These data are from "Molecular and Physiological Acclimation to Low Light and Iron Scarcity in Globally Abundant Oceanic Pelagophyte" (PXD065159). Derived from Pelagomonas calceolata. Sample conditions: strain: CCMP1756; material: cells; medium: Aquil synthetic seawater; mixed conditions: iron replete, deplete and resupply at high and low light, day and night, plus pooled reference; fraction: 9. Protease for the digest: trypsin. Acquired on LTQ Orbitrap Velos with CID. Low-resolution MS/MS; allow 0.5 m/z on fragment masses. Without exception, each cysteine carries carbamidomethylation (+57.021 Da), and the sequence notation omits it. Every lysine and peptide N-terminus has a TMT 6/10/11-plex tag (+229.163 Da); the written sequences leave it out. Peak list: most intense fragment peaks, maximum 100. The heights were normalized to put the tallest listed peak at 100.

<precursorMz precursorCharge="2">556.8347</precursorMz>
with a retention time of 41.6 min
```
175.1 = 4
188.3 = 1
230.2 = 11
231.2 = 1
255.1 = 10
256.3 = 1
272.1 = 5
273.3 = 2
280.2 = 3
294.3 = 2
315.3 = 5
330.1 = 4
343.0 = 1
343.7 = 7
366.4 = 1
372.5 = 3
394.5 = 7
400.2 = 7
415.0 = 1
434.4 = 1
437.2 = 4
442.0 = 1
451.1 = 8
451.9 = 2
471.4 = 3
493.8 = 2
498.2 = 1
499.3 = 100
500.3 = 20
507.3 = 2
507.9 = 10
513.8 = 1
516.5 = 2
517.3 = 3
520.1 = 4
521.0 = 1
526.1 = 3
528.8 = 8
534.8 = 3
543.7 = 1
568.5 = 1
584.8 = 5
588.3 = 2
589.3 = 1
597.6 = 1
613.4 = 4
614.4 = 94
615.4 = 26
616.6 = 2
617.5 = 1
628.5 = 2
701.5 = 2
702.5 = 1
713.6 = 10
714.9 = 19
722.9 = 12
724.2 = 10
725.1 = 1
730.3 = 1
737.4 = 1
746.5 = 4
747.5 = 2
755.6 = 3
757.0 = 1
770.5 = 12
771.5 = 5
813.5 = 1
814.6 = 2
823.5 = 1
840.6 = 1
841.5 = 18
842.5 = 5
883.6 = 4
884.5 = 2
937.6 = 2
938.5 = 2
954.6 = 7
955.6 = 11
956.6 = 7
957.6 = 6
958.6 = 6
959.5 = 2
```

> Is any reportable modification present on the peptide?
None to report.

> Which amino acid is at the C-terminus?
Arginine, symbol R.

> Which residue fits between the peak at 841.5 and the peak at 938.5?
Difference 97.0, in line with proline (P) (residue mass 97.1).

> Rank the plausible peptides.
LGVDVQPR - almost certain, 99%

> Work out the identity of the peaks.
y1 = 175.1 | y2-NH3 = 255.1 | y2 = 272.1 | a1 = 315.3 | a3 = 471.4 | y4 = 499.3 | y4 M+1 = 500.3 | y5 = 614.4 | y5 M+1 = 615.4 | b5 or y6 = 713.6 | y7 = 770.5 | y7 M+1 = 771.5 | b6 = 841.5 | b6 M+1 = 842.5 | b7 = 938.5

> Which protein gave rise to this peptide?
Aminotransferase class I/classII large domain-containing protein (PCAL00307_LOCUS7466, A0A7S3ZS11), residues 590 to 597; it is shared, with other genes numbering 1.

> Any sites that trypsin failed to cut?
Zero.

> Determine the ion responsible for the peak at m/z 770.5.
That's y7 at m/z 770.5, in other words the last 7 residues (GVDVQPR), charge 1+.

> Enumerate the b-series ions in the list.
b6 and b7.